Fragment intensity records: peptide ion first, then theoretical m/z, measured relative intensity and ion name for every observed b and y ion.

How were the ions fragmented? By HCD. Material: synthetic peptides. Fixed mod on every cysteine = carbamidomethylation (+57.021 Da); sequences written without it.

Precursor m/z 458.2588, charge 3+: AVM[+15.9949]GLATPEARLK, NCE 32
147.113	30	y1
171.113	300	b2
244.171	30	y4 2+
260.197	10	y2
318.148	350	b3
357.219	549	y6 2+
375.170	40	b4
407.743	100	y7 2+
416.298	20	y3
443.261	50	y8 2+
487.335	260	y4
488.254	60	b5
499.803	20	y9 2+
528.314	90	y10 2+
559.291	50	b6
601.832	120	y11 2+
616.378	190	y5
713.430	999	y6
814.478	210	y7
885.515	290	y8
998.599	20	y9
1055.621	30	y10

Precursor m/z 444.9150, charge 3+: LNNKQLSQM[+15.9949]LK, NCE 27
147.113	180	y1
228.134	170	b2
260.197	80	y2
299.669	30	b5 2+
311.665	60	y5 2+
342.177	20	b3
368.207	30	y6 2+
399.727	20	b7 2+
407.232	160	y3
470.272	110	b4
496.284	160	y8 2+
535.291	230	y4
553.305	420	y9 2+
598.331	340	b5
610.327	999	y10 2+
622.323	849	y5
711.415	30	b6
735.407	440	y6
863.466	340	y7
991.560	40	y8

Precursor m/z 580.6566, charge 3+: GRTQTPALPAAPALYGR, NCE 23
321.172	20	b6 2+
338.692	250	y6 2+
356.690	100	b7 2+
374.211	50	y7 2+
395.204	30	y3
413.233	270	b8 2+
458.256	999	y9 2+
461.759	140	b9 2+
497.277	140	b10 2+
508.288	20	y4
514.798	70	y10 2+
532.796	220	b11 2+
544.284	40	b5
579.325	30	y5
676.378	669	y6
712.374	330	b7
747.415	130	y7
818.452	110	y8
825.458	799	b8
915.505	569	y9
993.548	40	b10
1064.585	110	b11

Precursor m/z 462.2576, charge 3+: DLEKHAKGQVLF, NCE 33
166.086	999	y1
229.118	190	b2
279.170	100	y2
312.161	20	b5 2+
358.161	50	b3
411.727	30	b7 2+
440.238	30	b8 2+
504.267	210	b9 2+
553.801	340	b10 2+
610.343	70	b11 2+
623.315	10	b5
694.352	40	b6
822.447	20	b7
879.468	20	b8
1007.527	10	b9

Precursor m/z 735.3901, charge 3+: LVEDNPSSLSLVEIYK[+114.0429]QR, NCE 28
175.119	210	y1
213.160	609	b2
303.178	160	y2
342.202	150	b3
411.235	100	y5 2+
457.229	60	b4
475.756	50	y6 2+
525.291	60	y7 2+
545.315	410	y3
571.272	150	b5
625.349	50	y9 2+
708.379	869	y4
817.449	559	y13 2+
821.463	519	y5
842.389	70	b8
874.471	110	y14 2+
931.984	80	y15 2+
950.505	999	y6
951.496	480	b16 2+
996.505	310	y16 2+
1042.505	180	b10
1049.574	539	y7
1155.589	100	b11
1162.658	180	y8
1249.690	370	y9
1362.774	60	y10
1449.806	70	y11

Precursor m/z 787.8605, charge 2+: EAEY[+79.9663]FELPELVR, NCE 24
175.119	50	y1
201.087	10	b2
274.187	50	y2
330.130	40	b3
387.271	50	y3
516.314	20	y4
573.159	60	b4
613.367	999	y5
687.821	150	y10 2+
720.228	50	b5
723.339	40	y11 2+
726.451	260	y6
849.270	120	b6
855.493	180	y7
962.354	160	b7
1002.562	250	y8
1245.592	120	y9

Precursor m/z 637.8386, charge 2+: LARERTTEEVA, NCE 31
185.128	40	b2
189.123	130	y2
313.690	50	b5 2+
341.230	60	b3
364.214	70	b6 2+
414.738	40	b7 2+
470.272	100	b4
479.259	350	b8 2+
543.781	999	b9 2+
545.778	60	y9 2+
581.297	50	y10 2+
593.315	539	b10 2+
626.373	60	b5
805.405	90	y7
934.448	60	y8

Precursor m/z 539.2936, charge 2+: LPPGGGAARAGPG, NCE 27
211.144	210	b2
434.225	230	y11 2+
482.752	999	y12 2+
713.369	20	y9
770.390	40	y10
867.443	490	y11

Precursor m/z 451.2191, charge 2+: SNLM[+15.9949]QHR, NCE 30
175.119	519	y1
202.082	999	b2
294.140	100	y4 2+
312.178	320	y2
315.166	160	b3
350.682	410	y5 2+
407.703	150	y6 2+
440.236	579	y3
462.202	30	b4
587.272	579	y4
700.356	410	y5
814.399	20	y6

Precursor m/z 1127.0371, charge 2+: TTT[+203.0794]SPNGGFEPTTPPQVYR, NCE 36
175.119	70	y1
203.103	80	b2
338.182	60	y2
437.251	30	y3
662.362	60	y5
759.415	939	y6
830.410	90	y15 2+
860.462	110	y7
961.510	20	y8
1058.563	999	y9
1187.605	180	y10
1334.674	80	y11
1391.695	100	y12
1448.717	100	y13
1562.760	20	y14
1659.812	90	y15

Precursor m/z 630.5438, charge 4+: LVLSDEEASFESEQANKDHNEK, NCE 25
213.160	540	b2
326.244	54	b3
525.906	95	y13 3+
527.257	54	y4
542.263	13	y9 2+
554.917	67	y14 3+
578.596	54	y15 3+
606.784	40	y10 2+
650.300	243	y11 2+
657.345	54	b6
702.966	54	y18 3+
714.821	391	y12 2+
731.977	175	y19 3+
769.672	999	y20 3+
786.388	135	b7
788.355	391	y13 2+
802.695	27	y21 3+
831.871	648	y14 2+
857.425	40	b8
867.390	513	y15 2+
931.911	283	y16 2+
944.457	13	b9
996.432	122	y17 2+
1053.946	324	y18 2+
1097.462	283	y19 2+

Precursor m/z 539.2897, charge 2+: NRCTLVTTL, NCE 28
132.102	90	y1
233.150	480	y2
266.618	10	b4 2+
271.151	20	b2
323.160	50	b5 2+
334.197	130	y3
372.695	60	b6 2+
423.219	110	b7 2+
473.742	20	b8 2+
532.230	80	b4
645.314	440	b5
744.382	999	b6
845.430	539	b7
946.477	140	b8

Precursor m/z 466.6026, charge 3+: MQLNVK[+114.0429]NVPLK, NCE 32
147.113	280	y1
260.106	390	b2
260.197	130	y2
357.250	999	y3
373.190	100	b3
406.753	30	y6 2+
456.318	100	y4
487.233	100	b4
569.851	30	y9 2+
570.361	320	y5
586.302	110	b5
812.499	120	y6
828.440	10	b6
911.567	60	y7
1025.610	40	y8